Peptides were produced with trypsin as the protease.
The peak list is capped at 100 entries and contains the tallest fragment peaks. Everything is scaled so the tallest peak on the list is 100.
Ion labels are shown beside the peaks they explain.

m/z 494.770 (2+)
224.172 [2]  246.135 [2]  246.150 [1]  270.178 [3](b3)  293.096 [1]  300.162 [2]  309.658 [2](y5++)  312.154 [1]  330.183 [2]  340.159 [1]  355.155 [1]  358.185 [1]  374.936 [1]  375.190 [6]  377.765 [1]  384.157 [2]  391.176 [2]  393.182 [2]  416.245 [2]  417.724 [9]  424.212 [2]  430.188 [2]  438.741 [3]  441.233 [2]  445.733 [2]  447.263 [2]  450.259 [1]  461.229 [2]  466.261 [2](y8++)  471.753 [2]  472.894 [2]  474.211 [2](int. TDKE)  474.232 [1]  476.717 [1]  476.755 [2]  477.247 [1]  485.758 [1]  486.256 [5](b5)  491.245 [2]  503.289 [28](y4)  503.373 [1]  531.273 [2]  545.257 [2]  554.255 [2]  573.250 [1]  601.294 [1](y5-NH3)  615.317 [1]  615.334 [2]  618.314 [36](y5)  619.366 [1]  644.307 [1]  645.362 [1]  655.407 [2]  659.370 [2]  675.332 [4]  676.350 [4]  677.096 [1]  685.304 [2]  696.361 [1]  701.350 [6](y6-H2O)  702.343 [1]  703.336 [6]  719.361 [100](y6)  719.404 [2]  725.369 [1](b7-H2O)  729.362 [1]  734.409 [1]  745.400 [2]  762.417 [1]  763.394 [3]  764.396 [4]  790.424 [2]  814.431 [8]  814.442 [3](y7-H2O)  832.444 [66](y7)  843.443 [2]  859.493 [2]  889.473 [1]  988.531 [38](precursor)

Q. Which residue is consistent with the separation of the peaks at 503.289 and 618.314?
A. The gap is 115.025, which matches aspartate (D), residue mass 115.027.

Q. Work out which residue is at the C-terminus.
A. Arginine [R].

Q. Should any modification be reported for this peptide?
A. The answer is no.

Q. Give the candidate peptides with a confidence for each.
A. GVITDKEAR
Conf.: 99%
Other contenders: n/a

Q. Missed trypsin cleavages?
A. It contains 1, located after K6.

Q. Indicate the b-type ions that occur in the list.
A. b3 and b5.

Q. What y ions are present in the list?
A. y4, y5, y6, y7 and y8.